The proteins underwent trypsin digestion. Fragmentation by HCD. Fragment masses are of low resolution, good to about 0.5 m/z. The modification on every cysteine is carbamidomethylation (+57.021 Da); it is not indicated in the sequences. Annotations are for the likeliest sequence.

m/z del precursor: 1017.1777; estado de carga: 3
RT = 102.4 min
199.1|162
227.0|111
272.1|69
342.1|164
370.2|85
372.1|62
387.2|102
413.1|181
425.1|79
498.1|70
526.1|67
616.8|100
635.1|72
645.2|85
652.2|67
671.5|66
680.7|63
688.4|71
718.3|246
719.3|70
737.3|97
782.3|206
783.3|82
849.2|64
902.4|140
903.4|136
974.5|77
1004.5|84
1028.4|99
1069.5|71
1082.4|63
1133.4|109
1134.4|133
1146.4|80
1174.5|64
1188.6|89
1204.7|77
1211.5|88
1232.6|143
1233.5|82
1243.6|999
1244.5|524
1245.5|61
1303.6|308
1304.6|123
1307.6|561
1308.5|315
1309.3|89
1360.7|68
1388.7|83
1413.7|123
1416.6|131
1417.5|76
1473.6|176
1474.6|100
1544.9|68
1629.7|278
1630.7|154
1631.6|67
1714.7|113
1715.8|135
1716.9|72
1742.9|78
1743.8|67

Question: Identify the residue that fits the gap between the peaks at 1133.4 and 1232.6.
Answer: For a gap of 99.2, the match is valine (V), with residue mass 99.1.

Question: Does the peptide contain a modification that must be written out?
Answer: Yes. The peptide carries the following: oxidation on M24.

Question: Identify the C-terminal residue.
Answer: Arginine, written R.

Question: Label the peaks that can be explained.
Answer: y11 = 1307.6; y11 isotope = 1308.5; b11 = 1303.6; b15 = 1629.7; y6 = 782.3; b13 = 1473.6; b2-H2O = 199.1; b15 isotope = 1630.7; b10 = 1232.6; b21++ = 1134.4; b12 = 1416.6; b11 isotope = 1304.6; b9 = 1133.4; y3 = 387.2; b13 isotope = 1474.6; b10++ = 616.8; b13++ = 737.3; y3-NH3 = 370.2; b8 = 1004.5; a12 = 1388.7; y6 isotope = 783.3; b10 isotope = 1233.5; b4-H2O = 425.1; b16 = 1742.9; a10 = 1204.7; b12 isotope = 1417.5; y5 = 635.1; y2-H2O = 272.1; y24++ = 1360.7; b16 isotope = 1743.8; b11++ = 652.2

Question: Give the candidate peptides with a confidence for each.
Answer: ESLLEEFREVALGVGIPEDAIFTM[Oxidation]PDR
Probability: 0.98
Other candidates: none

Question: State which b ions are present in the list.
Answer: b8, b9, b10, b11, b12, b13, b15, b16 and b21.

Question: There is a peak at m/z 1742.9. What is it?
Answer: m/z 1742.9 = b16; the first 16 residues (ESLLEEFREVALGVGI), charge 1+.

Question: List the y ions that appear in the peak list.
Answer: y3, y5, y6, y11 and y24.

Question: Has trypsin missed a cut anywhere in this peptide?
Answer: Yes, 1: after R8.